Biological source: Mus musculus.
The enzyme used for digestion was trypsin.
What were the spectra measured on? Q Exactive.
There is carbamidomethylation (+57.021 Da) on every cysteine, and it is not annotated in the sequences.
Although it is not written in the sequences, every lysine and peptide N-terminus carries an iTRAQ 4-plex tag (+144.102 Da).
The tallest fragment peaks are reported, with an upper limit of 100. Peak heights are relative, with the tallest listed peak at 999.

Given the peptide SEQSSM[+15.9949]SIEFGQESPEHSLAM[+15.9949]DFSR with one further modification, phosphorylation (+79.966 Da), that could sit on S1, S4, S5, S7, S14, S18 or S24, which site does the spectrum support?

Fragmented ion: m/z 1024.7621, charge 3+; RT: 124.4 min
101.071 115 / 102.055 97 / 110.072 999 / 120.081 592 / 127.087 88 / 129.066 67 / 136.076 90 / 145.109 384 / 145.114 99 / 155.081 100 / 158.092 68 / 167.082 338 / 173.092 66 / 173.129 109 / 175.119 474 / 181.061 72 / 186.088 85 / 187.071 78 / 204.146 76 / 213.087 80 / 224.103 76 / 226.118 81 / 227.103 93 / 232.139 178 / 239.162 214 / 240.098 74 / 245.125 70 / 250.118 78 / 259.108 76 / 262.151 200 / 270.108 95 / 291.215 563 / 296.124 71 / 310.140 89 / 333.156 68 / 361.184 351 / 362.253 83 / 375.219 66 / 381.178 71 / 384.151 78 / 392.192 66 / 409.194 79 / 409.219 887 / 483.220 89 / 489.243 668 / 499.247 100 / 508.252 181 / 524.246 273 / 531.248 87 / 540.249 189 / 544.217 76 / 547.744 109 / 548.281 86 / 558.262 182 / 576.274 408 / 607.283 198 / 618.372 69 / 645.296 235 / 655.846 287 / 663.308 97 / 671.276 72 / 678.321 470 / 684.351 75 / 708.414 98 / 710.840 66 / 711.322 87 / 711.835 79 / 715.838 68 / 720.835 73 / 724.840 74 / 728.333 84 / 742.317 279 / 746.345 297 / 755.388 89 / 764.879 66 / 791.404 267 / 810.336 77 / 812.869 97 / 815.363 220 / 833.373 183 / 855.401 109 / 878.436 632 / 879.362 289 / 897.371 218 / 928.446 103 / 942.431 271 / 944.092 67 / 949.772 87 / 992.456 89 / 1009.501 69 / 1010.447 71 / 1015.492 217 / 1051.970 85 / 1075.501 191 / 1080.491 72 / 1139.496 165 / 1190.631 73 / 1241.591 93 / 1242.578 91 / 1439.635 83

Localization to S14 is in line with y9++ at 540.249 and y8+ at 942.431; localization to S18 is not. b7+ at 897.371, b8+ at 1010.447 and b9+ at 1139.496 can be explained by S14 but not by S7. Ion(s) b5+ at 663.308, b7+ at 897.371 and b9+ at 1139.496: match for S14, no match for S5. The site turns out to be S14: SEQSSM[+15.9949]SIEFGQES[+79.9663]PEHSLAM[+15.9949]DFSR.

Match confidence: almost certain, 99%
Annotated peaks: 175.119 [y1+], 262.151 [y2+], 409.219 [y3+], 524.246 [y4+], 671.276 [y5+], 742.317 [y6+], 855.401 [y7+], 942.431 [y8+], 540.249 [y9++], 232.139 [b1+], 361.184 [b2+], 489.243 [b3+], 576.274 [b4+], 663.308 [b5+], 810.336 [b6+], 897.371 [b7+], 1010.447 [b8+], 1139.496 [b9+], 158.092 [y1-NH3+], 245.125 [y2-NH3+], 392.192 [y3-NH3+], 607.283 [y5-CH4SO+], 678.321 [y6-CH4SO+], 791.404 [y7-CH4SO+], 878.436 [y8-CH4SO+], 1015.492 [y9-CH4SO+], 508.252 [y9-CH4SO++], 531.248 [y9-H2O++], 1241.591 [y11-CH4SO+], 558.262 [b4-H2O+], 645.296 [b5-H2O+], 746.345 [b6-CH4SO+], 833.373 [b7-CH4SO+], 879.362 [b7-H2O+], 992.456 [b8-H2O+], 1075.501 [b9-CH4SO+], 204.146 [a1+], 548.281 [a4+], 186.088 [internal GQ], 227.103 [internal PE], 333.156 [internal FGQ], 101.071 [immonium Q], 102.055 [immonium E], 110.072 [immonium H], 120.081 [immonium F], 145.109 [intact tag]